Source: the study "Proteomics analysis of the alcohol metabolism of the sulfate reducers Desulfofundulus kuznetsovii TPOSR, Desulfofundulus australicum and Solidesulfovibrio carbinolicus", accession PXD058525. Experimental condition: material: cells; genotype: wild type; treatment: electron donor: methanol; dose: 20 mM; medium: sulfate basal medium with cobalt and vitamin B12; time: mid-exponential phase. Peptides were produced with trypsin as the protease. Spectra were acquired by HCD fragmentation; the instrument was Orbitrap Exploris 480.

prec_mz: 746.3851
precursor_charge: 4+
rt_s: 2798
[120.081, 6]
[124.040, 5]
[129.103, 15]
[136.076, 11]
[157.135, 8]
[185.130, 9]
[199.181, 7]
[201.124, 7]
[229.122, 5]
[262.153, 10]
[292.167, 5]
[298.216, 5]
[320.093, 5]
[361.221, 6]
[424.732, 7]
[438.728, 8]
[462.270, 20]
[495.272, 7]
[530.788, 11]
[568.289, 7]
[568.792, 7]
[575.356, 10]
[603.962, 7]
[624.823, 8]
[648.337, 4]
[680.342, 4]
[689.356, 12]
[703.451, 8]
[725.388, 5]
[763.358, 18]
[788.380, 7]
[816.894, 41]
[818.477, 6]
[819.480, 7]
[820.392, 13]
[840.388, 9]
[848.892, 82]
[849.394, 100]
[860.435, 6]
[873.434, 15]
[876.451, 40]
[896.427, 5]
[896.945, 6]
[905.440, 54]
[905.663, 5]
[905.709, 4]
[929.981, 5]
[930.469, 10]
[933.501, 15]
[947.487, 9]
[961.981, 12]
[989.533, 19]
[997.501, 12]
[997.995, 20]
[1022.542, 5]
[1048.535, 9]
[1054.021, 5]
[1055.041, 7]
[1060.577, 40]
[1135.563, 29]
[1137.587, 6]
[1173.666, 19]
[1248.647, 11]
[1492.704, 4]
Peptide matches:
1. YKDLQDIIAILGM(ox)DELSDDDKLTVSR (0.99)
Theoretical neutral mass: 2981.4903 Da | Intensity explained: 88% | Cleavages seen: 21 of 25 | Protein: ATP synthase subunit beta (atpD, A0A4P6I4U9) | Protein positions: 378-403 | Neutral mass: 2981.511 Da
Assignments: 136.076 [imm(Y)] | 157.135 [internal IA-CO] | 185.130 [internal IA] | 201.124 [internal LS] | 229.122 [internal DL] | 262.153 [y2] | 292.167 [b2] | 298.216 [internal IIA] | 320.093 [internal GM(ox)D] | 361.221 [y3] | 438.728 [b7++] | 462.270 [y4] | 495.272 [b8++] | 530.788 [b9++] | 568.289 [y10++] | 568.792 [y10++ M+1] | 575.356 [y5] | 603.962 [y16+++] | 624.823 [y11++] | 648.337 [b5] | 680.342 [y12-H2O++] | 689.356 [y12++] | 703.451 [y6] | 763.358 [b6] | 788.380 [y14-CH4SO++] | 816.894 [y15-CH4SO++] | 818.477 [y7] | 820.392 [y14++] | 840.388 [y15-NH3++] | 848.892 [y15++] | 849.394 [y15++ M+1] | 873.434 [y16-CH4SO++] | 876.451 [b7] | 896.427 [y16-H2O++] | 905.440 [y16++] | 929.981 [y17-CH4SO++] | 933.501 [y8] | 961.981 [y17++] | 989.533 [b8] | 997.501 [y18++] | 997.995 [y18++ M+1] | 1048.535 [y9] | 1054.021 [y19++] | 1060.577 [b9] | 1135.563 [y10] | 1173.666 [b10] | 1248.647 [y11] | 1492.704 [y13]